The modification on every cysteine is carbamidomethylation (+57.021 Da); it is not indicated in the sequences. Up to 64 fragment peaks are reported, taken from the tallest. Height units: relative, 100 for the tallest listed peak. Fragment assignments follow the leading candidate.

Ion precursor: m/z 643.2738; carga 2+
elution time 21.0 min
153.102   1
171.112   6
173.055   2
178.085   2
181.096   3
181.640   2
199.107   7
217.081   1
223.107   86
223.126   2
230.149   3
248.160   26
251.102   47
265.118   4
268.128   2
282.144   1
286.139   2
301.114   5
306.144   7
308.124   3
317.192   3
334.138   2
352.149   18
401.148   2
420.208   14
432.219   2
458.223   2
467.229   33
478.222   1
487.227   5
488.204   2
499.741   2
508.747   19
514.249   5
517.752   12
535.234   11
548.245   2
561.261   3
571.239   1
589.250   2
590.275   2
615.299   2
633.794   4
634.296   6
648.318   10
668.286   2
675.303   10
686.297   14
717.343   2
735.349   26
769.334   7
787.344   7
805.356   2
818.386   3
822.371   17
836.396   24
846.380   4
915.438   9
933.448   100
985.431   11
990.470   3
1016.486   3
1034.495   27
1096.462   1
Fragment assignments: 317.192 [y3+ +AAR]; 432.219 [y4+ +D]; 561.261 [y5+ +E]; 675.303 [y6+ +N]; 822.371 [y7+ +F]; 985.431 [y8+ +Y]; 173.055 [b2+ +GD]; 301.114 [b3+ +Q]; 1096.462 [y9-NH3+]; 548.245 [y9-H2O++]
Peptide: GDQYFNEDAAR, probable, 90%
Formula: C54H76N16O21
Cleavages seen: 7 of 10
Source protein: Chromatin structure-remodeling complex protein RSC6 (RSC6, P25632)
Species: Saccharomyces cerevisiae
Precursor neutral mass: 1284.533 Da
Peptide ends: one end was not made by the enzyme

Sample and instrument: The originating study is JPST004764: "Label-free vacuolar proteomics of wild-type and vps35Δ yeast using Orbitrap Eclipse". Source species: Saccharomyces cerevisiae. Sample conditions: strain: BY4741; material: isolated vacuoles; genotype: vps35 deletion; time: stationary phase. Peptides were generated by digestion with trypsin. MS2 spectra: HCD, acquired on Orbitrap Eclipse.